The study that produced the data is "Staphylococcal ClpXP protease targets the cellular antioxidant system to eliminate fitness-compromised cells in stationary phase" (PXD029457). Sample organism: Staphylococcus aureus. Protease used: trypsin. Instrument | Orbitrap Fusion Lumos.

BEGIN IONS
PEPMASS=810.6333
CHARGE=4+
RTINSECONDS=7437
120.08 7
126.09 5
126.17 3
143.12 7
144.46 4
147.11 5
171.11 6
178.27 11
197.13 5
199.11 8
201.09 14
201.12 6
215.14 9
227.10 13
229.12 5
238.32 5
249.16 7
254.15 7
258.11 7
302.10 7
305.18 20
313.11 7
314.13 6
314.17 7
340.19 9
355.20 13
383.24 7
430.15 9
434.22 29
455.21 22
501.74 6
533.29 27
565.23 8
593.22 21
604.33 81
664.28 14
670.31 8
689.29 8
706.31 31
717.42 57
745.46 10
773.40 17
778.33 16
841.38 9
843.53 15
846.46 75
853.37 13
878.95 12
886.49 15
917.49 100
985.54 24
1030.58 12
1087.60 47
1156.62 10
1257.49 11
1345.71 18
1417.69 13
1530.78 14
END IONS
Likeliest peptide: GDEQYIFGDC(+57.02)AINPELDSQGLAEIAVESAK
Est. probability: 99%
Modified residues: carbamidomethylation on C10
Molecular formula: C139H215N35O52S
Calculated mass: 3238.4976 Da
Precursor error: +2.0 ppm
Share of listed intensity explained: 71%
Organism: Staphylococcus aureus
Neutral mass: 3238.504 Da
Residues the ladder does not order: G1-E3, G8-N13, P14-E15, D17-Q19, S28-A29
Peak annotations: 120.08 -> F immonium, 143.12 -> internal GL-CO, 147.11 -> y1, 171.11 -> internal GL, 199.11 -> internal PE-CO, 201.09 -> internal AE, 201.12 -> y2-NH3, 227.10 -> internal PE, 258.11 -> internal EQ, 302.10 -> b3, 305.18 -> y3, 314.17 -> internal LAE, 340.19 -> internal PEL, 430.15 -> b4, 434.22 -> y4, 455.21 -> internal PELD, 533.29 -> y5, 565.23 -> a5, 593.22 -> b5, 604.33 -> y6, 706.31 -> b6, 717.42 -> y7, 846.46 -> y8, 853.37 -> b7, 878.95 -> y17^2+, 917.49 -> y9, 1030.58 -> y10, 1087.60 -> y11, 1417.69 -> y14, 1530.78 -> y15